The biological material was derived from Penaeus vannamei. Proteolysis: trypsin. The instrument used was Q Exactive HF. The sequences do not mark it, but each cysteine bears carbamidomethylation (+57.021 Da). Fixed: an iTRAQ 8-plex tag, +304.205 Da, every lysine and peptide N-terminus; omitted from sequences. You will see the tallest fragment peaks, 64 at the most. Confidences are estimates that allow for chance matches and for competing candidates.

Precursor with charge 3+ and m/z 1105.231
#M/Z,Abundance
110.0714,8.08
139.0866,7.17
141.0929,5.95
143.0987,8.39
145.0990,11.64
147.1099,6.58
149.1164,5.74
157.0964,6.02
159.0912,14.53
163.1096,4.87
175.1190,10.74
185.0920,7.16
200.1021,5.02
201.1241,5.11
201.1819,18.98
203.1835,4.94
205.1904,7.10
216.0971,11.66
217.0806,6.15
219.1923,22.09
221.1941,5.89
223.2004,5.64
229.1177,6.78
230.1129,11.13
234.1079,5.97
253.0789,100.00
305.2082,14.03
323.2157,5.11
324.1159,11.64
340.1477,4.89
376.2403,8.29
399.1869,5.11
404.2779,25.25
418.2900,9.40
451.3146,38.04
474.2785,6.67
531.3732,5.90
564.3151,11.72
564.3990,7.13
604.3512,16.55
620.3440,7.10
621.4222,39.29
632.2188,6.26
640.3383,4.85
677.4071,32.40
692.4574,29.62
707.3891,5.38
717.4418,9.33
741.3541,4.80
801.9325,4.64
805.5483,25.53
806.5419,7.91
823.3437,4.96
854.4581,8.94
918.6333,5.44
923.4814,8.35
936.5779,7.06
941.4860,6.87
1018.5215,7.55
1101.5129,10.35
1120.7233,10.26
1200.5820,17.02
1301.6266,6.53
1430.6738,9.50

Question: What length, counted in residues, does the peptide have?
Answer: Peptide length = 25 residues.

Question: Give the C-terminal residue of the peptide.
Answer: K, lysine.

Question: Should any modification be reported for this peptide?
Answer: Nope.

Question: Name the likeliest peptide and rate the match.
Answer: VSESFSCVTENTCSSDVTTILAGLK (0.99)

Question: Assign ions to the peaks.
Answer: 451.31: y1, 564.40: y2, 621.42: y3, 692.46: y4, 805.55: y5, 918.63: y6, 1120.72: y8, 404.28: b1, 620.34: b3, 707.39: b4, 854.46: b5, 941.49: b6, 1101.51: b7, 1200.58: b8, 1301.63: b9, 1430.67: b10, 923.48: b6-H2O

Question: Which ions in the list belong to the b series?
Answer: b1, b3, b4, b5, b6, b7, b8, b9 and b10.

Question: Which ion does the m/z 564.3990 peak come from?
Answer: The peak at m/z 564.3990 comes from y2, that is, the last 2 residues (LK), charge 1+.

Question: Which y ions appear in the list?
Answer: y1, y2, y3, y4, y5, y6 and y8.